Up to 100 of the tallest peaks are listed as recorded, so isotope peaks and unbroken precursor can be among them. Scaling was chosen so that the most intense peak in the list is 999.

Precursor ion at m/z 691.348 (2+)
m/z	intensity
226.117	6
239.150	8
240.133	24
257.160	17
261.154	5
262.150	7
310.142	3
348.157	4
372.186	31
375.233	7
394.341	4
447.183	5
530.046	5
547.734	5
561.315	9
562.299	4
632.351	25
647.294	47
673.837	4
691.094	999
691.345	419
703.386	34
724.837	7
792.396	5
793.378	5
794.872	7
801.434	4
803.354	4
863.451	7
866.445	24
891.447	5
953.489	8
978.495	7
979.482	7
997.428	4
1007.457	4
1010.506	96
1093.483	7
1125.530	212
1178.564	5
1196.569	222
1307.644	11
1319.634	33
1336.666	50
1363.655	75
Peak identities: 262.15 y2 | 375.23 y3 | 561.32 y4 | 632.35 y5 | 703.39 y6 | 866.45 y7 | 953.49 y8 | 1010.51 y9 | 1125.53 y10 | 1196.57 y11 | 257.16 b2 | 372.19 b3 | 1007.46 b9 | 1178.56 y11-H2O | 239.15 b2-H2O | 240.13 b2-NH3 | 803.35 b8-H2O | 691.35 precursor 2+
Call: [Carbamidomethyl]-KADGSYAAWLSR
Est. probability: 0.85
Could also be: K[Carbamidomethyl]ADGSYAAWLSR, 0.05
Modified residues: carbamidomethylation on the N-terminus
Elemental formula: C61H92N18O19
Calculated monoisotopic mass: 1380.6786 Da
Share of listed intensity explained: 47%
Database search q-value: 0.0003
Precursor neutral mass: 1380.681 Da
Residues whose order the peaks leave open: S11-R12

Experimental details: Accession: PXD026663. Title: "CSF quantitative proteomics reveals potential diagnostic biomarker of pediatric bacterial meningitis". The sample analysed here came from Homo sapiens. Conditions of this sample: material: cerebrospinal fluid. Protease used: trypsin. Acquisition was done on Q Exactive. Processing: isotope clusters collapsed and converted to charge 1; other peaks left as measured.